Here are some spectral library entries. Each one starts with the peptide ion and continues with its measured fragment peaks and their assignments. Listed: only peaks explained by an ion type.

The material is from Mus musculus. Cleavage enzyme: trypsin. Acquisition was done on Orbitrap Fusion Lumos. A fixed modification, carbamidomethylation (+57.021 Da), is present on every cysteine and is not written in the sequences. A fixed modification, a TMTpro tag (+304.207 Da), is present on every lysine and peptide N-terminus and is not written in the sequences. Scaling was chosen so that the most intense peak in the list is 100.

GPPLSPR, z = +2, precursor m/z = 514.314
112.087 13 immonium R-NH3
158.092 35 y1-NH3
175.119 100 y1
255.145 42 y2-NH3
272.171 26 y2
305.214 44 cleaved tag
342.177 10 y3-NH3
359.204 9 y3
362.236 66 b1
459.288 10 b2
641.430 16 a4
649.365 25 y6-NH3
666.393 24 y6
669.424 20 b4
756.456 19 b5
Certainty: very high, 98%